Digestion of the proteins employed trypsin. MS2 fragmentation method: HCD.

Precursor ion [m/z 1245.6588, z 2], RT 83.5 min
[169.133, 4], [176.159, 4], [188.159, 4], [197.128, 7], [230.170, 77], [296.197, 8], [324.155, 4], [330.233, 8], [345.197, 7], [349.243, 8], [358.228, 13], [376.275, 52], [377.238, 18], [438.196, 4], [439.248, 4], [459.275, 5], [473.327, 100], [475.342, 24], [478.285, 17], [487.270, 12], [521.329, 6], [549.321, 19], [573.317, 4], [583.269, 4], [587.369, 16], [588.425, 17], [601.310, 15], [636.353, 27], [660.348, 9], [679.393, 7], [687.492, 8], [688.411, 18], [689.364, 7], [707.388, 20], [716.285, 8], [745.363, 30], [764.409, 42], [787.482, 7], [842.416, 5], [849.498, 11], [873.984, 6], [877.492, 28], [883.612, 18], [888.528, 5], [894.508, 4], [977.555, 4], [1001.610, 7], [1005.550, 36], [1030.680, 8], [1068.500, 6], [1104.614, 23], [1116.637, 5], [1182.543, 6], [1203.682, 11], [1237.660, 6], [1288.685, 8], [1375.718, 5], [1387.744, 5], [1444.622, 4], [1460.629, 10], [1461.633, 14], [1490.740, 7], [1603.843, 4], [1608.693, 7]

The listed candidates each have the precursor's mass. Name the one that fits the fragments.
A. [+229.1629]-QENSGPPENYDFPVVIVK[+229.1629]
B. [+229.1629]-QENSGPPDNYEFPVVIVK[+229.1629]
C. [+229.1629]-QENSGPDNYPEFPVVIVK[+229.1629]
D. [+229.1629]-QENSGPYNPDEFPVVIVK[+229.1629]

Selected: A, [+229.1629]-QENSGPPENYDFPVVIVK[+229.1629].

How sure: 0.90
Fragment matches:
376.28 → y(1)
475.34 → y(2)
588.43 → y(3)
687.49 → y(4)
883.61 → y(6)
1030.68 → y(7)
358.23 → b(1)
487.27 → b(2)
601.31 → b(3)
745.36 → b(5)
842.42 → b(6)
1068.50 → b(8)
1182.54 → b(9)
1460.63 → b(11)
330.23 → a(1)
459.28 → a(2)
573.32 → a(3)
296.20 → internal PVV
324.16 → internal PPE
438.20 → internal PPEN
716.29 → internal PPENYD
230.17 → tag ion
1461.63 → b(11) isotope